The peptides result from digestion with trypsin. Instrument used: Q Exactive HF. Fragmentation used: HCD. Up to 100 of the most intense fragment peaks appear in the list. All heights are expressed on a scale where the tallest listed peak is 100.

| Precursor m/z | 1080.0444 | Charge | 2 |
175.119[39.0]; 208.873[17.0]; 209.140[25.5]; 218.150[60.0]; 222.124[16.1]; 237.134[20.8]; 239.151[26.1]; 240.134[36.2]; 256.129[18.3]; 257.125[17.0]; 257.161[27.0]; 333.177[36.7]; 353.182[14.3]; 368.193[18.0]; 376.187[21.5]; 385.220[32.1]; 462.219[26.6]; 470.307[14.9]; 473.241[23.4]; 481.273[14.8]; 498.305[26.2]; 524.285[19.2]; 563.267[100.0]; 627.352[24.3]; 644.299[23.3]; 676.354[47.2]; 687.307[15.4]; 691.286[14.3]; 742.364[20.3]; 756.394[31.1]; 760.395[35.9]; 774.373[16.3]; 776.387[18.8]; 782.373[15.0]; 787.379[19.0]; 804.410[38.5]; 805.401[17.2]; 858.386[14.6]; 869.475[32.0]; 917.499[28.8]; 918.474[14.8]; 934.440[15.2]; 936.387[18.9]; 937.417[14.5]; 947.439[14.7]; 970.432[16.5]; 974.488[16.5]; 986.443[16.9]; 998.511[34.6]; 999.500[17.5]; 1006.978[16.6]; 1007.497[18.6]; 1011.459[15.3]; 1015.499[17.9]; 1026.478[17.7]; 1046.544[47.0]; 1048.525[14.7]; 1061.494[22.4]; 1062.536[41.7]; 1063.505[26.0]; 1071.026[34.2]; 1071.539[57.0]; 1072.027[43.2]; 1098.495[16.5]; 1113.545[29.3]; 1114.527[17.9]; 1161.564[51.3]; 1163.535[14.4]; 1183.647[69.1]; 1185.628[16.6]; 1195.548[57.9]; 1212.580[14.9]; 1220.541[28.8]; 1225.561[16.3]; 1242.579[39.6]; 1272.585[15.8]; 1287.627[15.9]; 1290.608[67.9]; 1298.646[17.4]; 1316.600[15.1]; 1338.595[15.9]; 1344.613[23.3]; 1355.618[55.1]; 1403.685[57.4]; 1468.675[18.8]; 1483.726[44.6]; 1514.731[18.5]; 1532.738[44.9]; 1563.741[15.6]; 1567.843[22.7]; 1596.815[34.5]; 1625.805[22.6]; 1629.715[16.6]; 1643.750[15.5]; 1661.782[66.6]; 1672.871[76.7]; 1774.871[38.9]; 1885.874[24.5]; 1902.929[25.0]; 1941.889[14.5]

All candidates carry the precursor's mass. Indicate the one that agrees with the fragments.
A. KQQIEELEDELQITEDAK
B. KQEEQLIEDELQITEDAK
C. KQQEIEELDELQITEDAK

(A)

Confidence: almost certain, 99%
Assigned peaks:
  218.15 y2+
  239.15 b2-H2O+
  240.13 b2-NH3+
  257.13 int QQ
  257.16 b2+
  333.18 y3+
  368.19 b3-NH3+
  385.22 b3+
  462.22 y4+
  470.31 a4+
  481.27 b4-NH3+
  498.31 b4+
  563.27 y5+
  627.35 b5+
  676.35 y6+
  742.36 b12++
  756.39 b6+
  787.38 y7-NH3+
  804.41 y7+
  869.48 b7+
  917.50 y8+
  998.51 b8+
  1006.98 b17++
  1046.54 y9+
  1071.03 prec-H2O++
  1071.54 prec-NH3++
  1113.55 b9+
  1161.56 y10+
  1225.56 b10-NH3+
  1242.58 b10+
  1272.59 y11-H2O+
  1290.61 y11+
  1403.69 y12+
  1483.73 b12+
  1514.73 y13-H2O+
  1532.74 y13+
  1596.82 b13+
  1643.75 y14-H2O+
  1661.78 y14+
  1774.87 y15+
  1885.87 y16-NH3+
  1902.93 y16+